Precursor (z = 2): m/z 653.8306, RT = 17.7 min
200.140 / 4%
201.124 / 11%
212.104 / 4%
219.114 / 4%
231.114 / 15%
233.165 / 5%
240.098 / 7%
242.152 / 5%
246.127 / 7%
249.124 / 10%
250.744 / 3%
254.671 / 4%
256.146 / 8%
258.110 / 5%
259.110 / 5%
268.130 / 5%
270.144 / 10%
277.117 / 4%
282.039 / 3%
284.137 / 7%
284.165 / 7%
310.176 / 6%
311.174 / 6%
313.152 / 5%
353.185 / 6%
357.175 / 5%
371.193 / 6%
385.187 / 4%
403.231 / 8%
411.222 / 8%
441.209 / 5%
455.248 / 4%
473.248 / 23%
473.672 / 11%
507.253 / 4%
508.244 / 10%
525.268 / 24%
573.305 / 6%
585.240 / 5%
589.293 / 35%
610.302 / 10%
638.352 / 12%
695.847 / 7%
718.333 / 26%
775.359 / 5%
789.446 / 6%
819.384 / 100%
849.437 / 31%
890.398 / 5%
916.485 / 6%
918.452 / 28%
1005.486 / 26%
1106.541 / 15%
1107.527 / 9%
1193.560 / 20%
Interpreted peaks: 403.231 y3; 589.293 y5; 718.333 y6; 819.384 y7; 918.452 y8; 1005.486 y9; 1106.541 y10; 1193.560 y11; 201.124 b2; 284.165 b3-H2O; 371.193 b4-H2O
Top hit: LSTSVTEGEVER, probability 99%
Modifications: none
Molecular formula: C53H91N15O23
Theoretical neutral mass: 1305.6412 Da
Mass error: +4.1 ppm
Explained intensity: 45%
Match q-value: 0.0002
Protein: Mitochondrial-processing peptidase subunit beta (LOC113518212, A0A6J1WSS6)
Taxon: Galleria mellonella
Residues the ladder does not order: G8-E9, V10-R12

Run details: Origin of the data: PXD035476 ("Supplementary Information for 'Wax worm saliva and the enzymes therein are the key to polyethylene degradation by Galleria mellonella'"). organism=Galleria mellonella. The sample: material: saliva; time: larva; medium: beeswax. Protease used: trypsin. Instrument of acquisition: Q Exactive HF.